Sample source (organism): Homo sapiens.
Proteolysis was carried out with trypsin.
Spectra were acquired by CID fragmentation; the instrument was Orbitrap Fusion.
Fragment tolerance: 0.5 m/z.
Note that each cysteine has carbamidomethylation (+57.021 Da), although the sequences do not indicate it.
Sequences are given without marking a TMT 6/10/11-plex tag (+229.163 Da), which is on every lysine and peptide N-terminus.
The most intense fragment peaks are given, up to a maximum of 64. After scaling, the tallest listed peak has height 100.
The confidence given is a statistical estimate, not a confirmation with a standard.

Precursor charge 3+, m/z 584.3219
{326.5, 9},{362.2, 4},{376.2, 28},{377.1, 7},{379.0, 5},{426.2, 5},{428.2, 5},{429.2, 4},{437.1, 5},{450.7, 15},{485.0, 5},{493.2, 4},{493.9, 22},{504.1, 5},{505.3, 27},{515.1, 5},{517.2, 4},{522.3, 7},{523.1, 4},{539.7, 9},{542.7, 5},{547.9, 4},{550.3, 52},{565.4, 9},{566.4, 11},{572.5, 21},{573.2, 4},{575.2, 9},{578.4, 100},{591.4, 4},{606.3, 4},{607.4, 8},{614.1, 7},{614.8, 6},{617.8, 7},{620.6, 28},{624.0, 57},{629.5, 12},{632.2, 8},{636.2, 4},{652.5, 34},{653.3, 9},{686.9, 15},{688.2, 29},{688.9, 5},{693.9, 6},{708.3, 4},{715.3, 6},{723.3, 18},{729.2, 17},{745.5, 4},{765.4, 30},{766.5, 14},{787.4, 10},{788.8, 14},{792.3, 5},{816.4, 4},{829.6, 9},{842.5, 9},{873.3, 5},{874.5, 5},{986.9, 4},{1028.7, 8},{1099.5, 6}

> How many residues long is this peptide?
It contains 15 residues.

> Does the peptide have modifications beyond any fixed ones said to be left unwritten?
Nope.

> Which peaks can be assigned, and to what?
379.0 (y3+), 708.3 (y6+), 765.4 (y7+), 515.1 (b3+), 729.2 (b5+), 816.4 (b6+), 873.3 (b7+), 437.1 (b7++), 522.3 (b9++), 572.5 (b10++), 629.5 (b11++), 686.9 (b12++), 715.3 (b13++), 788.8 (b14++), 493.9 (b8++ or y4+), 578.4 (precursor-H2O+++), 766.5 (y7+ 13C)

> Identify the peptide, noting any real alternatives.
DLGTLSGIGTLDGFR
Confidence: 0.99

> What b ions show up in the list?
b3, b5, b6, b7, b9, b10, b11, b12, b13 and b14.

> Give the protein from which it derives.
Fibrinogen alpha chain (FGA, P02671), residues 496 to 510.

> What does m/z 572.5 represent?
The signal at m/z 572.5 corresponds to b10++, namely the first 10 residues (DLGTLSGIGT), charge 2+.